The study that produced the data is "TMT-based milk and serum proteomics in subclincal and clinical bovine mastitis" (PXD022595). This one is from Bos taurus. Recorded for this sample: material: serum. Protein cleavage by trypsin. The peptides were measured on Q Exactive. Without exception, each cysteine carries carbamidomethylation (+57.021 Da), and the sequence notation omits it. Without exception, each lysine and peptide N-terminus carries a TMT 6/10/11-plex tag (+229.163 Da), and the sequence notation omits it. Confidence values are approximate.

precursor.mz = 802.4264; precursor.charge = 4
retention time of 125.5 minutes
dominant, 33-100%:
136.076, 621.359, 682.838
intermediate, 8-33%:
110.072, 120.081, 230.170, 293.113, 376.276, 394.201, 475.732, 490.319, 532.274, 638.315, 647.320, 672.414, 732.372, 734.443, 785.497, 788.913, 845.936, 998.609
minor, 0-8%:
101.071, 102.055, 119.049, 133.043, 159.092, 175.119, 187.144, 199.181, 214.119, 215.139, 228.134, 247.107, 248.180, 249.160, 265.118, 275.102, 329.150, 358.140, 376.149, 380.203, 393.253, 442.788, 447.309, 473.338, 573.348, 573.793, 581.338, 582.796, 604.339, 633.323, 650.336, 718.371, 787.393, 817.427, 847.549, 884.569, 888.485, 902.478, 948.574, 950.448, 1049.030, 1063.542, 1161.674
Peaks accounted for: 102.06 -> imm(E), 110.07 -> imm(H), 120.08 -> imm(F), 136.08 -> imm(Y), 187.14 -> int(IT-CO), 215.14 -> int(IT), 228.13 -> int(LGG), 230.17 -> cleaved tag, 247.11 -> int(YT-H2O), 265.12 -> int(YT), 275.10 -> int(YE-H2O), 293.11 -> int(YE), 376.28 -> y1, 394.20 -> b5^2, 475.73 -> b6^2, 490.32 -> y2, 532.27 -> b7^2, 573.79 -> b8-H2O^2, 582.80 -> b8^2, 604.34 -> y3-NH3, 621.36 -> y3, 638.32 -> b9-H2O^2, 647.32 -> b9^2, 650.34 -> b4, 682.84 -> b10^2, 732.37 -> b11^2, 734.44 -> y4, 787.39 -> b5, 788.91 -> b12^2, 817.43 -> b13^2, 845.94 -> b14^2, 902.48 -> b15^2, 948.57 -> y6, 1063.54 -> b7
Best hit: DFGTHYITEAVLGGIYEYTLIMNK (confidence 99%)
Modifications: only the fixed ones
Molecular formula: C143[13C]8H230N30[15N]2O42S
Theoretical neutral mass: 3205.6775 Da
Precursor mass error: -0.3 ppm
Cleavages seen: 17 of 23
Protein match: Complement component C8 beta chain (C8B, F1N102)
Residues: 339-362
Residues whose order the peaks leave open: D1-T4, Y16-Y18, T19-L20